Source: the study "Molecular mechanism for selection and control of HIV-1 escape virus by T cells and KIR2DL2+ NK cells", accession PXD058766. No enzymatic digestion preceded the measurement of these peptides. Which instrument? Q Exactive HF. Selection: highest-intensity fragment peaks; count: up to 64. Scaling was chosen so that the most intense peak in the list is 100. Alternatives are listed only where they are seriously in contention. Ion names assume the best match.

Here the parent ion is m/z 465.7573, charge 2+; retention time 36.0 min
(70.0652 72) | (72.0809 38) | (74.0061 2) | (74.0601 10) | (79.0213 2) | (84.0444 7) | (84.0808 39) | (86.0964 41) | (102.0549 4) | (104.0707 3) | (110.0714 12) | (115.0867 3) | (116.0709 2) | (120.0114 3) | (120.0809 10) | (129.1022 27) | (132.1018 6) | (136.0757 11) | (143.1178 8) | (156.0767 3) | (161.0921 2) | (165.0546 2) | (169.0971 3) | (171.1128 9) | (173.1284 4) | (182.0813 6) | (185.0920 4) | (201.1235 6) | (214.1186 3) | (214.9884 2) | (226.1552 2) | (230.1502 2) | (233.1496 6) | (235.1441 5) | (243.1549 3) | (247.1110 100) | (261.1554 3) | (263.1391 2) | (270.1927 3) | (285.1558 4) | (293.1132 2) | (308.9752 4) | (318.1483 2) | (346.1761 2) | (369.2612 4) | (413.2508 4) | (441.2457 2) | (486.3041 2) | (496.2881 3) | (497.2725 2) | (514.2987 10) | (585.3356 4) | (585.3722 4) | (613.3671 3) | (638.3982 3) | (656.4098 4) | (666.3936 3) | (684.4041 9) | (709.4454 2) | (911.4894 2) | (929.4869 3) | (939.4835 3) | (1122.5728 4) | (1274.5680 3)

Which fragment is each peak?
247.11: y2, 318.15: y3, 171.11: b2, 514.30: b5, 613.37: b6, 684.40: b7, 496.29: b5-H2O, 497.27: b5-NH3, 666.39: b7-H2O, 143.12: a2, 486.30: a5, 585.37: a6, 656.41: a7, 169.10: internal AP, 214.12: internal NV, 230.15: internal TK, 285.16: internal NVA, 413.25: internal KNVA, 70.07: immonium P, 72.08: immonium V, 74.06: immonium T, 84.08: immonium K-NH3

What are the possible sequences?
VATKNVAPM [0.95]

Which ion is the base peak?
At m/z 247.1110 the ion is y2, which denotes the last 2 residues (PM), charge 1+.

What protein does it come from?
Cell cycle regulator of non-homologous end joining (CYREN, Q9BWK5, Homo sapiens), residues 21 to 29.

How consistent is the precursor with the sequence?
The calculated m/z equals 465.7575; accordingly, the error equals -0.4 ppm.

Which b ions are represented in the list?
b2, b5, b6 and b7.